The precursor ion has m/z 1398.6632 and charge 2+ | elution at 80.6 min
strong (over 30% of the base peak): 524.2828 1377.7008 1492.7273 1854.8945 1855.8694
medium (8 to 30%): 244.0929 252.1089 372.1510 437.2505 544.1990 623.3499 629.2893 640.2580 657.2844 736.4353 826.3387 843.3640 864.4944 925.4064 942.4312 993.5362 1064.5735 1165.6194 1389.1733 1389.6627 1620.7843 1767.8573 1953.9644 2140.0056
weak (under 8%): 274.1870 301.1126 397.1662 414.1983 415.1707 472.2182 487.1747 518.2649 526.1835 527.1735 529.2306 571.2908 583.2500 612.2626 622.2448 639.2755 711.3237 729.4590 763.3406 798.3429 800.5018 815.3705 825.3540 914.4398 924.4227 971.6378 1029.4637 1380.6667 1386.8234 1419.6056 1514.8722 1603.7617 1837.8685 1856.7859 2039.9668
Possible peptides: {"NEQDGIWVSFQDPDTAEQIVSYVR": "secure, 99%"}
Modifications: none
Chemical formula: C123H182N32O43
Calculated monoisotopic mass: 2795.3039 Da
Mass error: +2.9 ppm
Protein: GH18 domain-containing protein (PSYICH_LOCUS14918, A0A9P0D5I4)
Residues: 424-447
Organism: Psylliodes chrysocephalus
Order not shown by the fragments: N1-E2, P13-D14, V23-R24
Fragment annotation: 1377.7008 y12, 1854.8945 y16, 524.2828 y4, 1492.7273 y13, 657.2844 b6, 1953.9644 y17, 623.3499 y5, 1767.8573 y15, 942.4312 b8, 1620.7843 y14, 629.2893 a6, 640.2580 b6-NH3, 843.3640 b7, 1165.6194 y10, 1389.6627 parent-H2O²⁺, 826.3387 b7-NH3, 864.4944 y7, 925.4064 b8-NH3, 544.1990 b5, 244.0929 b2, 993.5362 y8, 372.1510 b3, 736.4353 y6, 437.2505 y3, 1064.5735 y9, 527.1735 b5-NH3, 639.2755 b6-H2O, 487.1747 b4, 274.1870 y2, 1603.7617 y14-NH3, 472.2182 int DGIW, 815.3705 a7, 914.4398 a8, 924.4227 b8-H2O, 414.1983 int QDGI, 1029.4637 b9, 825.3540 b7-H2O, 301.1126 int QDG, 526.1835 b5-H2O, 1837.8685 y16-NH3, 1419.6056 b12

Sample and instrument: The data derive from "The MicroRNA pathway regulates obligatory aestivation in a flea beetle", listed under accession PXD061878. Organism(s): Psylliodes chrysocephalus. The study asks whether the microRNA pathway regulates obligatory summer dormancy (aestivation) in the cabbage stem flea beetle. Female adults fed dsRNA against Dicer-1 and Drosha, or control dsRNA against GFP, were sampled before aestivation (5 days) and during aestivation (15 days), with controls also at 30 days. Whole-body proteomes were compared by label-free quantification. Sample details: material: whole body, adult females (pool of 4). Proteins were proteolysed with trypsin. The instrument in this experiment was Q Exactive; ions were fragmented by HCD.